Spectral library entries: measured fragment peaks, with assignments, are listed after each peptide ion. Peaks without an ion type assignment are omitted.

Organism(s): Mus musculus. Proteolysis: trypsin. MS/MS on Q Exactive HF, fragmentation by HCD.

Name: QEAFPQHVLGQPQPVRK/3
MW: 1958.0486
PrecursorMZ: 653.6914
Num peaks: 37
101.071 28 a1
102.055 16 immonium E
110.072 53 immonium H
120.081 95 immonium F
129.102 23 y1-H2O
130.087 15 y1-NH3
147.113 29 y1
226.118 33 internal-PQ
230.114 22 a2
240.098 11 b2-H2O
241.082 15 b2-NH3
258.109 18 b2
312.119 18 b3-NH3
329.146 15 b3
362.726 29 y6^2
363.178 16 internal-PQH
410.690 61 b7-H2O^2
458.204 14 b4-H2O
460.225 28 b8-H2O^2
462.246 16 internal-PQHV
499.336 70 y4
516.772 9 b9-H2O^2
575.329 11 internal-PQHVL
609.308 14 b11-H2O^2
629.873 25 y11^2
647.692 24 precursor-H2O^3
648.020 52 precursor-NH3^3
683.316 31 b6-H2O
724.447 100 y6
733.919 11 y13-NH3^2
742.434 58 y13^2
815.965 10 y14^2
909.535 43 y8
920.434 18 b8-NH3
1022.612 59 y9
1121.674 13 y10
1218.586 13 b11-NH3
Match probability: 0.99

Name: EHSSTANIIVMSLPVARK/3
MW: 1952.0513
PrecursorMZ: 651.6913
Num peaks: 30
102.056 8 a1
104.053 10 immonium M
110.072 20 immonium H
129.102 38 y1-H2O
130.086 14 y1-NH3
147.113 27 y1
173.129 16 internal-SL-CO
199.180 33 internal-II-CO
201.123 18 internal-SL
227.175 10 internal-II
249.098 17 b2-H2O
267.108 23 b2
285.690 13 y5^2
420.695 18 b8^2
477.238 15 b9^2
526.776 10 b10^2
570.372 100 y5
683.458 18 y6
709.287 16 b7-H2O
727.299 54 b7
770.489 46 y7
822.371 22 b8-H2O
840.382 59 b8
901.527 63 y8
903.986 8 b17^2
935.450 10 b9-H2O
953.468 26 b9
1000.597 59 y9
1052.538 11 b10
1113.688 12 y10
Match probability: 0.99

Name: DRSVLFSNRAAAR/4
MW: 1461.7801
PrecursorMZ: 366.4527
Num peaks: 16
112.087 17 immonium R-NH3
120.081 72 immonium F
175.119 28 y1
272.136 10 b2
331.173 10 a3
359.167 16 b3
373.205 62 y7^2
388.227 7 y4
430.240 26 a4
437.736 19 y8-H2O^2
446.741 100 y8^2
458.235 61 b4
503.281 26 y9^2
543.328 9 a5
571.320 13 b5
728.380 12 y7-NH3
Match probability: 0.99